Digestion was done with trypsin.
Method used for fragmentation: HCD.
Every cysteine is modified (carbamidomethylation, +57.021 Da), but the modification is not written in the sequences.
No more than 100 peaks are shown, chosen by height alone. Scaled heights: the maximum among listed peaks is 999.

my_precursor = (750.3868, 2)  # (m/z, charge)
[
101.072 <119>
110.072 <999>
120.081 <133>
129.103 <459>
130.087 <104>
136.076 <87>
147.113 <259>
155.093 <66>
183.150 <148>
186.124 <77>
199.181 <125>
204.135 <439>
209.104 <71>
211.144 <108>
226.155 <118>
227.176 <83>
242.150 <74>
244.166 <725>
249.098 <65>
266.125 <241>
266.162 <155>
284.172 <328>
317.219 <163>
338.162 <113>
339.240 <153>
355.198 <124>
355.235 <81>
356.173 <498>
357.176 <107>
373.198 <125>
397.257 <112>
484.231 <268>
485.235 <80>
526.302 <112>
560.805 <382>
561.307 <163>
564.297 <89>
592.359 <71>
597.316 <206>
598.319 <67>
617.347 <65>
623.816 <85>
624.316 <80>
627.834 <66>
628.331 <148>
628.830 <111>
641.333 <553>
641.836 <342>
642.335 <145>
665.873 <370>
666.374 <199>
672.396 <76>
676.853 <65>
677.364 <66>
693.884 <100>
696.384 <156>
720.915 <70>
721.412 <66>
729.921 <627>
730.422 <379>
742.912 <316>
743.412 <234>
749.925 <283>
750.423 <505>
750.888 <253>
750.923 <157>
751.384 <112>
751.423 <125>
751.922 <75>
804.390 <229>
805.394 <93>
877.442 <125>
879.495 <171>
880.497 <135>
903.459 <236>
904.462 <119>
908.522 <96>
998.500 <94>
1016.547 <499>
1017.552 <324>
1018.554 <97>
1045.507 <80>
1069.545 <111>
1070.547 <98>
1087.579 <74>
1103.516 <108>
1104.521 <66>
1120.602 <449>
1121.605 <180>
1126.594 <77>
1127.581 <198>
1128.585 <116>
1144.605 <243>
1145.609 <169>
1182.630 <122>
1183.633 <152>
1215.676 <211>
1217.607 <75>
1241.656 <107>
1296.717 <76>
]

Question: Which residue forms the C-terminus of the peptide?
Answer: Lysine [K].

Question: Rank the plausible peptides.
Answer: FAHQLVYDELHK [0.99]

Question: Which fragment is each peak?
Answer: {"101.072": "imm(Q)", "110.072": "imm(H)", "120.081": "imm(F)", "129.103": "y1-H2O", "130.087": "y1-NH3", "136.076": "imm(Y)", "147.113": "y1", "266.162": "y2-H2O", "284.172": "y2", "338.162": "b3-H2O", "356.173": "b3", "357.176": "b3 isotope", "397.257": "y3", "484.231": "b4", "485.235": "b4 isotope", "526.302": "y4", "564.297": "y9-NH3^2", "597.316": "b5", "598.319": "b5 isotope", "676.853": "y11^2", "696.384": "b6", "804.390": "y6", "805.394": "y6 isotope", "903.459": "y7", "904.462": "y7 isotope", "1016.547": "y8", "1017.552": "y8 isotope", "1018.554": "y8 2nd isotope", "1103.516": "b9", "1104.521": "b9 isotope", "1126.594": "y9-H2O", "1127.581": "y9-NH3", "1128.585": "y9-NH3 isotope", "1144.605": "y9", "1145.609": "y9 isotope"}

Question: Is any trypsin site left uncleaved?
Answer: None.

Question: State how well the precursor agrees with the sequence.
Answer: The calculated value is m/z 750.3857, and the resulting error is +1.5 ppm.

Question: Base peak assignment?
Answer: The ion imm(H) accounts for m/z 110.072: the immonium ion of histidine.